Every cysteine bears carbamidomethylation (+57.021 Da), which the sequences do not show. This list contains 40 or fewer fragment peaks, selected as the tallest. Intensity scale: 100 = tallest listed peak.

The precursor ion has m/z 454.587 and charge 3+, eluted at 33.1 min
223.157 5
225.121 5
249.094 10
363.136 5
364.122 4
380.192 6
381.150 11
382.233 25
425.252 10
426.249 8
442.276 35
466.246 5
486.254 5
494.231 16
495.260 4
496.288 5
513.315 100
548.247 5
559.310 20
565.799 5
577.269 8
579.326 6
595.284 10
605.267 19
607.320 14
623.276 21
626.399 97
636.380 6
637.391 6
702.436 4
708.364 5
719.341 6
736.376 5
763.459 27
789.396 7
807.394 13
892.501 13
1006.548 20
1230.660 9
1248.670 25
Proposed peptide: IELNEHIAPLGR
Certainty: confident, 99%
Mods: none
Elemental formula: C60H100N18O18
Theoretical neutral mass: 1360.7463 Da
Explained intensity: 65%
Bonds covered: 7 of 11
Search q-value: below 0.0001
Protein: histidine kinase (phoR, A0A0H3C6G0)
Protein positions: 265-276
Organism: Caulobacter vibrioides
Observed mass: 1360.739 Da
Peak labels: y5 (513.315), y6 (626.399), y4 (442.276), y7 (763.459), y7++ (382.233), y11 (1248.670), y9 (1006.548), y8 (892.501), int(NEH) (381.150), y4-NH3 (425.252), y11-H2O (1230.660), int(EHI) (380.192), b6-NH3 (719.341), y5-NH3 (496.288), b2-H2O (225.121), y9-NH3++ (495.260)

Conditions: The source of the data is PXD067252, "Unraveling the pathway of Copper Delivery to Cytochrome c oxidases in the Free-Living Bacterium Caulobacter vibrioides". Organism: Caulobacter vibrioides NA1000. The sample: strain: NA1000; material: whole cells. Digestion enzyme: trypsin. The mass spectrometer was timsTOF Pro.